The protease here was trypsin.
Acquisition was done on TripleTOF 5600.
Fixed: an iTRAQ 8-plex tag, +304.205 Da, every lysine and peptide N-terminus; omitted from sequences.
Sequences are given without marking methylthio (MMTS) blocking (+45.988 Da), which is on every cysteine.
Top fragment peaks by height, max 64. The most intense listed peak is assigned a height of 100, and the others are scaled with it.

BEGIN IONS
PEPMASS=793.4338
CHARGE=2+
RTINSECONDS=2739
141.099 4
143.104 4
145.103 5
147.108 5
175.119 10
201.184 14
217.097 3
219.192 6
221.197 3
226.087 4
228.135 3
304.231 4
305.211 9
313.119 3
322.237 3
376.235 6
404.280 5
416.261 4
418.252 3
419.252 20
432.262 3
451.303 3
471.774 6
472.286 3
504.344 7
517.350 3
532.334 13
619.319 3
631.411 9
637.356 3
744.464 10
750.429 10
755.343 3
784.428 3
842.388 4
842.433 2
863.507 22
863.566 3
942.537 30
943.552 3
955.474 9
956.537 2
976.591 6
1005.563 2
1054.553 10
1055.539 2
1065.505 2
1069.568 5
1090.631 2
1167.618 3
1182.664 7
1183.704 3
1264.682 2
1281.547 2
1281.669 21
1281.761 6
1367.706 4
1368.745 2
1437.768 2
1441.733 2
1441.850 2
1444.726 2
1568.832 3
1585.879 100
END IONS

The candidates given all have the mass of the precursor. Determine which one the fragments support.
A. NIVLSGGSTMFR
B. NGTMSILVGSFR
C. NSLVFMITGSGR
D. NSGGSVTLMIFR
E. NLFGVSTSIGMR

Option: A; peptide: NIVLSGGSTMFR. Count the b and y ions that match: 10 for A, 4 for B, 3 for C, 4 for D and 5 for E.

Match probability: 99%
Matched peaks:
| m/z | ion |
|---|---|
| 175.119 | y1 |
| 305.211 | whole tag |
| 419.252 | b1 |
| 504.344 | a2 |
| 532.334 | b2 |
| 631.411 | b3 |
| 755.343 | y7 |
| 784.428 | prec-H2O^2 |
| 842.388 | y8 |
| 955.474 | y9 |
| 1054.553 | y10 |
| 1167.618 | y11 |
| 1264.682 | b10 |